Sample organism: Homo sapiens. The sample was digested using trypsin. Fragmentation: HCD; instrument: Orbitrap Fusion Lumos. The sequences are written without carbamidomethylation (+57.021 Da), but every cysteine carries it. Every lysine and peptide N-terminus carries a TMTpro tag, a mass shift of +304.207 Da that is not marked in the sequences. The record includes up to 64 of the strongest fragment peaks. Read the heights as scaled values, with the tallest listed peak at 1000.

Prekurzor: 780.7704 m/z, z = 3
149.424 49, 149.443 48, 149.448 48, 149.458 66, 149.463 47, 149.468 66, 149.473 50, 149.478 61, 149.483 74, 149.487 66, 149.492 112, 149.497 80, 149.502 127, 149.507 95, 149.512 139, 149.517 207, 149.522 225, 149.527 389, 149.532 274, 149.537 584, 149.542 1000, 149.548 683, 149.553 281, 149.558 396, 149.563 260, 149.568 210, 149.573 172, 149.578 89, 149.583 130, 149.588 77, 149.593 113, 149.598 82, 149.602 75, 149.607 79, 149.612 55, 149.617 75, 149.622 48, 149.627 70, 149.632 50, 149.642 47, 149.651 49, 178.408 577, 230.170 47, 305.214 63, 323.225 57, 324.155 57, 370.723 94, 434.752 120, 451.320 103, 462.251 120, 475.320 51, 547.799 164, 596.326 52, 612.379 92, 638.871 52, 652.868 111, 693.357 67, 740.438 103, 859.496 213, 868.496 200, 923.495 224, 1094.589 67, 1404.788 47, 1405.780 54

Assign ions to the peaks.
y1 +K	451.32
y5	923.50
y5^2	462.25
b2 +GL	475.32
b3 +H	612.38
b4 +Q	740.44
b4^2	370.72
b5 +Q	868.50
b5^2	434.75
b7 +PE	1094.59
b7^2	547.80
b8^2 +P	596.33
b9^2 +L	652.87
y5-CH4SO	859.50
tag ion	305.21

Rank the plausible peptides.
1. GLHQQPEPLLPNNM[Oxidation]K, probability 98%